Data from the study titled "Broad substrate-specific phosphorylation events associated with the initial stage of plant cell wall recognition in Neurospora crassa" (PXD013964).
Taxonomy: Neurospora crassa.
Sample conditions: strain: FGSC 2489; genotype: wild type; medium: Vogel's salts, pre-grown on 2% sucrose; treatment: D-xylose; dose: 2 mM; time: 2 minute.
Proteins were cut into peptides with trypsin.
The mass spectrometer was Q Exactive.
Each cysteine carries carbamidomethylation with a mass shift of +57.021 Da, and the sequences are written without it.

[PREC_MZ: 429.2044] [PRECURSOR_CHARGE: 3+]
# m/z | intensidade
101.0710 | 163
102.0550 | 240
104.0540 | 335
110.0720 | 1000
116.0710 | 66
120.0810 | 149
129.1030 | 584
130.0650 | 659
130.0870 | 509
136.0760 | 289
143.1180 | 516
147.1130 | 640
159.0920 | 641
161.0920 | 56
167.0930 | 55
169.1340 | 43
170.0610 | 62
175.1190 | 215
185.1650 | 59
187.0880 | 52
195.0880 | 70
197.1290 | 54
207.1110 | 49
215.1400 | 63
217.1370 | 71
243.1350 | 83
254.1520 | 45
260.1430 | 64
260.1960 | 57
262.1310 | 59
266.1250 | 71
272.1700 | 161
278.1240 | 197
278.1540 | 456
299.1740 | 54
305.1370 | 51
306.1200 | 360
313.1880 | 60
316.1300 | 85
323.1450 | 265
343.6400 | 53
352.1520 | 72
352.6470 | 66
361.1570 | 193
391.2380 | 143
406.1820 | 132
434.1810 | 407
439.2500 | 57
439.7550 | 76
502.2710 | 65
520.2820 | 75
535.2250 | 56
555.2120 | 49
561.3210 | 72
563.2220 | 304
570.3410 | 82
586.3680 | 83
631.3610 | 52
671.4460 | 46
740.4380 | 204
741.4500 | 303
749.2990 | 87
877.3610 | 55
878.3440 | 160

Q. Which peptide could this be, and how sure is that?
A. QGHQEWEIMK
How sure: 99%

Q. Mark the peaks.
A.
147.1130  y1 +K
278.1540  y2 +M
391.2380  y3 +I
520.2820  y4 +E
323.1450  b3 +QGH
129.1030  y1-H2O
130.0870  y1-NH3
260.1430  y2-H2O
502.2710  y4-H2O
305.1370  b3-H2O
306.1200  b3-NH3
434.1810  b4-NH3
563.2220  b5-NH3
749.2990  b6-NH3
877.3610  b7-H2O
878.3440  b7-NH3
101.0710  a1
167.0930  int. GH-CO
195.0880  int. GH
215.1400  int. EI-CO
243.1350  int. EI
266.1250  int. HQ
316.1300  int. EW
102.0550  imm E
104.0540  imm M
110.0720  imm H
159.0920  imm W